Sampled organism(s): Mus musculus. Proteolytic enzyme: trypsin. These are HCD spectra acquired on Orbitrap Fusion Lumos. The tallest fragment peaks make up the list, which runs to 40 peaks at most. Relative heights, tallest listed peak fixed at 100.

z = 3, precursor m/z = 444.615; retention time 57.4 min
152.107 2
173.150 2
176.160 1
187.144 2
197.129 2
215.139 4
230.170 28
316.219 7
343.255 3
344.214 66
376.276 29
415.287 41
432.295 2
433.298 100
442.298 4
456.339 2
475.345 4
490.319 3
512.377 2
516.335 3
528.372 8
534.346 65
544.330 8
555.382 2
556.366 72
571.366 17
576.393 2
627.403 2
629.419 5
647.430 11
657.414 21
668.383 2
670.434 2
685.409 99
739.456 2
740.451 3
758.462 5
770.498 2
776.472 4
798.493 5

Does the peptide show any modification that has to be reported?
Yes. What should be reported: a TMT 6/10/11-plex tag on the N-terminus and a TMT 6/10/11-plex tag on K8.

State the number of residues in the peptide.
It has 8 residues.

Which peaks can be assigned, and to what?
y1 376.276, y2 433.298, y3 534.346, y4 647.430, y5 776.472, b1 344.214, b3 556.366, b4 685.409, b5 798.493, y3-18 516.335, y4-18 629.419, y5-18 758.462, b4-17 668.383, a1 316.219, a2 415.287, a3 528.372, a4 657.414, a5 770.498, int. LT-28 187.144, int. LT-18 197.129, int. LT 215.139, tag ion 230.170

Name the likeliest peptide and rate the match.
[TMT6plex]-NVLELTGK[TMT6plex], 99%

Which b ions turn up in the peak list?
b1, b3, b4 and b5.